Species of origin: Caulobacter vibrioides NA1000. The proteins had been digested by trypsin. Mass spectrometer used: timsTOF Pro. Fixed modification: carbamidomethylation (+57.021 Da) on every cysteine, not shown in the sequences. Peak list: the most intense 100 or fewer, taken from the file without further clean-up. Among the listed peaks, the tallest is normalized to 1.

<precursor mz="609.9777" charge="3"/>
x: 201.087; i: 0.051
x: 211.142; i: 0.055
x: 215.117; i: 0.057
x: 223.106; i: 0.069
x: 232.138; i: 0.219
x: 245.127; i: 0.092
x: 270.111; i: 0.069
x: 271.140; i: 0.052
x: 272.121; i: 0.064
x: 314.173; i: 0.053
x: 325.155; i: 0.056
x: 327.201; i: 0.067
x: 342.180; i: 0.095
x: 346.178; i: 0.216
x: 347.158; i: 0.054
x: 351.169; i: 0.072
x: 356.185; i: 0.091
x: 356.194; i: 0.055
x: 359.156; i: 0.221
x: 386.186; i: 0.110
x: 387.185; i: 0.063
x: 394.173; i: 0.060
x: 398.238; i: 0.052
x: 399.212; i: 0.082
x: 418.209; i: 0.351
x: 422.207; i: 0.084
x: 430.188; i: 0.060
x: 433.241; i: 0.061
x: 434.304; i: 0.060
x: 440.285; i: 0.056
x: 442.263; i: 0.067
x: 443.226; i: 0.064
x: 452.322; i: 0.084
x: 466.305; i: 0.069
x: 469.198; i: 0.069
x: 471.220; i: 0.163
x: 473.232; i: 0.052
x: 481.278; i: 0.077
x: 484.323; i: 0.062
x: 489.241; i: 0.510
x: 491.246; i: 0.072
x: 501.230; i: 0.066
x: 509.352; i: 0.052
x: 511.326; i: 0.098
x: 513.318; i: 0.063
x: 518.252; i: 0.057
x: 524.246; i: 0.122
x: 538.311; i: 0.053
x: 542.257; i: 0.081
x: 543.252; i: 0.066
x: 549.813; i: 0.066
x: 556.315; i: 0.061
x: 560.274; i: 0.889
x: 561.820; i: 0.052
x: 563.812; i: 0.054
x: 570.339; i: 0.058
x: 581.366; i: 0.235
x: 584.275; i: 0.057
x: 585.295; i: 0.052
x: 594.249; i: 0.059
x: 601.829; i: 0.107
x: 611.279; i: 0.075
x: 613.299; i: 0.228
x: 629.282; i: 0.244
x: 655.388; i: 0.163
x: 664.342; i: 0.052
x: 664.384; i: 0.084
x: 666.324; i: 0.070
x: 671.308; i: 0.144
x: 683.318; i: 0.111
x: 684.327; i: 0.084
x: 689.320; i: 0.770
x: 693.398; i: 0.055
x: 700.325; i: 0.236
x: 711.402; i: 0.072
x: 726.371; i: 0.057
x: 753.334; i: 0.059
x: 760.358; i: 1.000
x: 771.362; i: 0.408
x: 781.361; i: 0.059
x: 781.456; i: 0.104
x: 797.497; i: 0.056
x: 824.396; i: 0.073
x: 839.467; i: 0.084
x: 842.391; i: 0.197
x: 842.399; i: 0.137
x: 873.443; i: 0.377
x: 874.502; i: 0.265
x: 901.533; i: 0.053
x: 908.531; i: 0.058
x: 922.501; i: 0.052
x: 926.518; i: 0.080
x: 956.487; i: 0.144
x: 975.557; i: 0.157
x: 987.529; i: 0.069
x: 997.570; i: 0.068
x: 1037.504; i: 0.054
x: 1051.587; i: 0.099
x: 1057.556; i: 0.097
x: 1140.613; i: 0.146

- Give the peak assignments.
  m/z 201.087: internal AE
m/z 215.117: y2-NH3
m/z 232.138: y2
m/z 245.127: y5^2
m/z 271.140: internal AQA
m/z 272.121: internal AAE
m/z 314.173: internal LAE
m/z 327.201: internal AAAL
m/z 359.156: b4
m/z 418.209: y4
m/z 430.188: b5
m/z 489.241: y5
m/z 543.252: y6-NH3
m/z 560.274: y6
m/z 629.282: b7
m/z 671.308: y7-H2O
m/z 689.320: y7
m/z 700.325: b8
m/z 760.358: y8
m/z 771.362: b9
m/z 824.396: b10-H2O
m/z 842.399: b10
m/z 873.443: y9
m/z 1057.556: y11

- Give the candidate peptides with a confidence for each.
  {"SAAEAQAAAALLAEAAADGR": "almost certain, 99%"}

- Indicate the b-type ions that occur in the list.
  b4, b5, b7, b8, b9 and b10.

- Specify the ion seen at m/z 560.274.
  The identity of the m/z 560.274 peak is y6: the last 6 residues (AAADGR), charge 1+.